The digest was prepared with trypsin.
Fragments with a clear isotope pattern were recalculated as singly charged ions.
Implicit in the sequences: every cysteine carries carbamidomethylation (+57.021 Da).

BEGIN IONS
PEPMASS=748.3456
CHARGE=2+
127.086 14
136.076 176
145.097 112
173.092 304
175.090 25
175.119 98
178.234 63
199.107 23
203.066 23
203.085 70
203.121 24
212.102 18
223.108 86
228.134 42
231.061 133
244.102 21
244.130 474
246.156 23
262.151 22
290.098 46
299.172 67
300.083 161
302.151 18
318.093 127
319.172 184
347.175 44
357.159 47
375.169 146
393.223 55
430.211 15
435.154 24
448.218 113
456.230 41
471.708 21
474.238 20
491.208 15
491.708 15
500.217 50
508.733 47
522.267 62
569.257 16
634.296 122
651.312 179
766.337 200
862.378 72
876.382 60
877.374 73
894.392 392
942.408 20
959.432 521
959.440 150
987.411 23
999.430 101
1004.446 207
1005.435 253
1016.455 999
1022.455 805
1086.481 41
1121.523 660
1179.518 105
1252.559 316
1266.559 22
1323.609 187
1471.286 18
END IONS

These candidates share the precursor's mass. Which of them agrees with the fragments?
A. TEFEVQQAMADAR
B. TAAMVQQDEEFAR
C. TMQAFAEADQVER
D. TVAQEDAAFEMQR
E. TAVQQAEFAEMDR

B, which is TAAMVQQDEEFAR.

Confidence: near certain
Marked peaks: y8 = 1022.455 | y9 = 1121.523 | b3 = 244.130 | y7 = 894.392 | y10 = 1252.559 | b2 = 173.092 | y8-NH3 = 1005.435 | y8-H2O = 1004.446 | y6 = 766.337 | y11 = 1323.609 | y5 = 651.312 | b4 = 375.169 | a2 = 145.097 | y1 = 175.119 | y7-NH3 = 877.374 | int AM = 203.085 | y4 = 522.267 | y7-H2O = 876.382 | y3 = 393.223 | b4-H2O = 357.159 | a4 = 347.175 | int VQ = 228.134 | b5-H2O = 456.230 | int AM-CO = 175.090 | y2 = 246.156 | b5 = 474.238 | int AMV = 302.151 | int AMVQ = 430.211